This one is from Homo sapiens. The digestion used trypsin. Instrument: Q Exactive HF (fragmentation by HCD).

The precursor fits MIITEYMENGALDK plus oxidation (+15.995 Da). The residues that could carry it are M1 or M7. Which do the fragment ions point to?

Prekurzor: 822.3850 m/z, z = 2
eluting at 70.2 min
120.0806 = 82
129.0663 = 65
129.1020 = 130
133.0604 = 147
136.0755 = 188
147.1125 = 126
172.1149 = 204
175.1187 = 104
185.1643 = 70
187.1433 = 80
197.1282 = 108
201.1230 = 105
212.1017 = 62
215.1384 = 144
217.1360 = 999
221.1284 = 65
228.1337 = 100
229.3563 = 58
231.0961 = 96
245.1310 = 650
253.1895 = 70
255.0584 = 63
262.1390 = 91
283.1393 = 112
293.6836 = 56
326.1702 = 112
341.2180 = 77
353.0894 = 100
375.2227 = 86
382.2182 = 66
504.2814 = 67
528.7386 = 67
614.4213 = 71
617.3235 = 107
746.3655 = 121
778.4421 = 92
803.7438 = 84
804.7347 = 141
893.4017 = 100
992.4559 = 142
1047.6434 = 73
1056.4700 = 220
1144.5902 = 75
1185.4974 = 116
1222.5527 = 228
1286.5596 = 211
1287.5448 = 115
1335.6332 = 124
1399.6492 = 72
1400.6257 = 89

The peptide is MIITEYM[+15.9949]ENGALDK, with the modification on M7. Placement on M7 fits b2 at 245.1310, y9 at 1056.4700 and y11 at 1286.5596; placement on M1 does not.

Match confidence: 0.99
Annotated peaks:
int GA: 129.0663
y1-H2O: 129.1020
immonium Y: 136.0755
y1: 147.1125
int IT-CO: 187.1433
int IT-H2O: 197.1282
int IT: 215.1384
a2: 217.1360
int TE: 231.0961
b2: 245.1310
y2: 262.1390
y3: 375.2227
y9++: 528.7386
y6: 617.3235
y7: 746.3655
y8: 893.4017
y9: 1056.4700
y10: 1185.4974
y11-CH4SO: 1222.5527
y11: 1286.5596
y12-CH4SO: 1335.6332
y12: 1399.6492